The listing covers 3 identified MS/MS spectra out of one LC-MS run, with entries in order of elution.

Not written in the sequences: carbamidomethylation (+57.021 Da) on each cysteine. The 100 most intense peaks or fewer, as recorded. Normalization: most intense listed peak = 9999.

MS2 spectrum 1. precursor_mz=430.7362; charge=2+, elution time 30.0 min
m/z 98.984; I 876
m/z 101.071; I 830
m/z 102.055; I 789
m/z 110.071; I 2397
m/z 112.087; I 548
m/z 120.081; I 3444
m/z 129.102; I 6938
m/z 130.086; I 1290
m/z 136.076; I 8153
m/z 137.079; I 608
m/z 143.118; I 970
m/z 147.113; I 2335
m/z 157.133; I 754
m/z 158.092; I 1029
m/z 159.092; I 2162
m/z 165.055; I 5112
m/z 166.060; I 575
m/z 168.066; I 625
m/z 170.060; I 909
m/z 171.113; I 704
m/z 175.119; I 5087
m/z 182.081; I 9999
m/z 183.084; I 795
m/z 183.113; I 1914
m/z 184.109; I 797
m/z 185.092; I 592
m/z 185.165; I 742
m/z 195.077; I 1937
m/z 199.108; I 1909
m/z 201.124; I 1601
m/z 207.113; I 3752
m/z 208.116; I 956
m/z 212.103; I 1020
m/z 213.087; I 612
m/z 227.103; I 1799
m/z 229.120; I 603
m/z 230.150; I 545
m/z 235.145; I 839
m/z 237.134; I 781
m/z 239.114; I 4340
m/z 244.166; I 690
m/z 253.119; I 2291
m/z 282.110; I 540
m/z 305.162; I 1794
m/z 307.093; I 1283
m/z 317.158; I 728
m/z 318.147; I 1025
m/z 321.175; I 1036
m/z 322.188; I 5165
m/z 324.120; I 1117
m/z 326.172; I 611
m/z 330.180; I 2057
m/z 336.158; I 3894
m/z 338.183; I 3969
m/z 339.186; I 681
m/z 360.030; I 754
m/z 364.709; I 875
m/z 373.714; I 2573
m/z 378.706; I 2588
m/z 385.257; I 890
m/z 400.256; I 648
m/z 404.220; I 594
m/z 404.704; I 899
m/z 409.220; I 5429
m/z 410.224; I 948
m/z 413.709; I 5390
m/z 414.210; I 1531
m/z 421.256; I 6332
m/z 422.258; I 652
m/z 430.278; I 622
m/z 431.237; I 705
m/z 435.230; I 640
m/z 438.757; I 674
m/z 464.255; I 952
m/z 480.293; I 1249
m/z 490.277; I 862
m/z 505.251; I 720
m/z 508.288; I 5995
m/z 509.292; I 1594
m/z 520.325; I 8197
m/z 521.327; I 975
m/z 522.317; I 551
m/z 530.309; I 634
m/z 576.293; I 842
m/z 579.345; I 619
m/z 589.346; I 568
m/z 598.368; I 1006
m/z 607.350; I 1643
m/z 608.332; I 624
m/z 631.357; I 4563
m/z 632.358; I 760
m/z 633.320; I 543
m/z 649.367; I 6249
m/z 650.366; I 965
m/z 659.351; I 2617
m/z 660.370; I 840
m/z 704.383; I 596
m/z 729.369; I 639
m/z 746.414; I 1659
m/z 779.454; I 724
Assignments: 175.119 (y1 +R), 322.188 (y2 +F), 421.256 (y3 +V), 520.325 (y4 +V), 649.367 (y5 +E), 212.103 (b3 +GPG), 158.092 (y1-NH3), 305.162 (y2-NH3), 631.357 (y5-H2O), 184.109 (a3), 102.055 (imm E), 112.087 (imm R-NH3), 120.081 (imm F), 422.258 (y3 13C), 521.327 (y4 13C), 632.358 (y5-H2O 13C), 650.366 (y5 13C)
Suggested sequence: GPGEVVFR
Estimated confidence: 98%
PTMs: none
Formula: C39H61N11O11
Theoretical neutral mass: 859.4552 Da
Measured neutral mass: 859.458 Da
Order not shown by the fragments: G1-G3

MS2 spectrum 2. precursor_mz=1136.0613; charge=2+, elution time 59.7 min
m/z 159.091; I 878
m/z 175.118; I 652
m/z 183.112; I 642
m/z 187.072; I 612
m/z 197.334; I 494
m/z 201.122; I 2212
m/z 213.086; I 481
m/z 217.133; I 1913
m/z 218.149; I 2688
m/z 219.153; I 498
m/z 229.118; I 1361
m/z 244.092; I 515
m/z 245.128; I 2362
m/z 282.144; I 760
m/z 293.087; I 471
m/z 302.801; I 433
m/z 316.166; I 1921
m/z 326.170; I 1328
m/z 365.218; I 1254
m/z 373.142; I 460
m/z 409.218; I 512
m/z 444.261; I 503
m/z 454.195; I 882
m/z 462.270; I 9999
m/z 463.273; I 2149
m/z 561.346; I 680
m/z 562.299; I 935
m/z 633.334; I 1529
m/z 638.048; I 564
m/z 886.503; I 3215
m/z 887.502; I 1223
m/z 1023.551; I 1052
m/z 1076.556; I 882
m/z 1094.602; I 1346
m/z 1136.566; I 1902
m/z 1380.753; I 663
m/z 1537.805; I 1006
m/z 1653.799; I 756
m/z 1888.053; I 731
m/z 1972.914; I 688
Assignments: 218.149 (y2 +AK), 365.218 (y3 +F), 462.270 (y4 +P), 886.503 (y8), 1023.551 (y9 +H), 1094.602 (y10 +A), 1537.805 (y14), 229.118 (b2 +EV), 444.261 (y4-H2O), 282.144 (b3-H2O), 454.195 (b5-H2O), 201.122 (a2), 187.072 (int AD), 213.086 (int PD), 217.133 (int PF-CO), 244.092 (int ADG), 245.128 (int PF), 316.166 (int PFA), 326.170 (int PDL), 159.091 (imm W), 219.153 (y2 13C), 463.273 (y4 13C), 887.502 (y8 13C)
Suggested sequence: EVADGFDGTWVAHPDLVPFAK
Estimated confidence: 90%
PTMs: none
Formula: C106H151N25O31
Theoretical neutral mass: 2270.1008 Da
Measured neutral mass: 2270.108 Da
Order not shown by the fragments: E1-V2, A3-D7, G8-V11, P14-V17, A20-K21

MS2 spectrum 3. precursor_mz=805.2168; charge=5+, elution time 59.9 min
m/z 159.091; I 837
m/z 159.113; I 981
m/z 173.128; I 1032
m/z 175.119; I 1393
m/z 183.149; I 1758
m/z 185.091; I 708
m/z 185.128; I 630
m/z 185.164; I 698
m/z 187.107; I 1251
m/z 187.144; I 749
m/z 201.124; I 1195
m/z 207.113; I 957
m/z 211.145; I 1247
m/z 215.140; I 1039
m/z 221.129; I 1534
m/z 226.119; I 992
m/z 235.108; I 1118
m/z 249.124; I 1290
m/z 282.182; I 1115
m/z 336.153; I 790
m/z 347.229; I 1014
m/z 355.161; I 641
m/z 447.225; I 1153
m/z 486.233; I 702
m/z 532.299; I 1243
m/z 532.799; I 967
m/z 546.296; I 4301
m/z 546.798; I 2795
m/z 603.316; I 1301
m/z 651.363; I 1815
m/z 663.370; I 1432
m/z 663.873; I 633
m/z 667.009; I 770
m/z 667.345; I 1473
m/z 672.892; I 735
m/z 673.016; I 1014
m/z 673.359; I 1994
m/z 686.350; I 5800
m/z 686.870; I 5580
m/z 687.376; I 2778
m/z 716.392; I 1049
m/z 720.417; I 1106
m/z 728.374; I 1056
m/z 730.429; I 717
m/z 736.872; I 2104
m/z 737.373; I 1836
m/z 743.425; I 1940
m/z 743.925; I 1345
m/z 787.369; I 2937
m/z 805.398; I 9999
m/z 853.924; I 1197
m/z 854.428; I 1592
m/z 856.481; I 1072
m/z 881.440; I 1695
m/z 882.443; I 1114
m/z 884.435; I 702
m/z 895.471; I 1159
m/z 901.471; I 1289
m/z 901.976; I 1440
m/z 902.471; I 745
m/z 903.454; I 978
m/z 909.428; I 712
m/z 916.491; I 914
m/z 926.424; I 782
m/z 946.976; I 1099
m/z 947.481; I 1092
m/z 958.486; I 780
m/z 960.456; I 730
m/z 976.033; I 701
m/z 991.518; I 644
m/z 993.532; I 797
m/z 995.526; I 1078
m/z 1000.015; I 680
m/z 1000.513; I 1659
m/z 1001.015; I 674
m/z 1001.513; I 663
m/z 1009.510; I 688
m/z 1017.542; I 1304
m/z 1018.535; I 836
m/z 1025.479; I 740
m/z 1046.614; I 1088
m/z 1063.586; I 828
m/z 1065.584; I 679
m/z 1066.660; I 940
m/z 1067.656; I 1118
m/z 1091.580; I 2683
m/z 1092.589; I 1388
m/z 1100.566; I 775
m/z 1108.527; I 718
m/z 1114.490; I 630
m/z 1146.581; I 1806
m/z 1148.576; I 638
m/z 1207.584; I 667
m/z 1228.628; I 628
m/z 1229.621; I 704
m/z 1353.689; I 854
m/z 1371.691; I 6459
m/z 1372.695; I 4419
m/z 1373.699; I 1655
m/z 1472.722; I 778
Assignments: 347.229 (y3 +TVK), 730.429 (y6 +HFV), 916.491 (y8 +GE), 1017.542 (y9 +T), 1146.581 (y10 +E), 1371.691 (y12 +PQ), 686.350 (y12²⁺), 1472.722 (y13 +T), 736.872 (y13²⁺), 853.924 (y15²⁺ +SF), 903.454 (y16²⁺ +V), 946.976 (y17²⁺ +S), 881.440 (b8), 1091.580 (b10 +PL), 546.296 (b10²⁺), 651.363 (b12²⁺ +PL), 743.425 (b14²⁺ +AL), 901.471 (b17²⁺ +NSD), 958.486 (b18²⁺ +N), 673.016 (b19³⁺ +T), 215.140 (y4-NH3²⁺), 1000.513 (y9-NH3), 1353.689 (y12-H2O), 1000.015 (b19-H2O²⁺), 1100.566 (b21-NH3²⁺), 1063.586 (a10), 159.113 (int SV-CO), 173.128 (int LS-CO), 183.149 (int PL-CO), 185.091 (int PS), 185.128 (int LA), 187.107 (int SV), 201.124 (int LS), 207.113 (int SF-CO), 211.145 (int PL), 221.129 (int FT-CO), 226.119 (int PQ), 235.108 (int SF), 249.124 (int FT), 282.182 (int PLA), 336.153 (int SFT), 355.161 (int PQE), 546.798 (b10²⁺ 13C), 737.373 (y13²⁺ 13C), 743.925 (b14²⁺ 13C), 854.428 (y15²⁺ 13C), 882.443 (b8 13C), 901.976 (b17²⁺ 13C), 902.471 (b17²⁺ 13C2), 947.481 (y17²⁺ 13C), 1001.513 (y9-NH3 13C), 1092.589 (b10 13C), 1372.695 (y12 13C), 1373.699 (y12 13C2)
Suggested sequence: RPSGKPEEPLPLALNSDNTLSVSFTPQETGEHFVTVK
Estimated confidence: 99%
PTMs: none
Formula: C178H281N47O59
Theoretical neutral mass: 4021.0433 Da
Measured neutral mass: 4021.048 Da
Order not shown by the fragments: R1-E8, P9-L10, P11-L12, A13-L14, N15-D17, S23-F24, P26-Q27, G30-E31, H32-V34, T35-K37

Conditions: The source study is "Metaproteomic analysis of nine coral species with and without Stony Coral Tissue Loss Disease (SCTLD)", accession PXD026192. Coral skeleton with tissue was lysed in 5% SDS by brushing and tip sonication, then reduced (DTT), alkylated (CAA) and trypsin-digested on micro S-traps; label-free bottom-up LC-MS/MS on an Orbitrap Fusion Lumos. Sample conditions: organism: Meandrina meandrites; material: coral nubbin (tissue with skeleton). Enzyme used for proteolysis: trypsin. MS used: Orbitrap Fusion Lumos.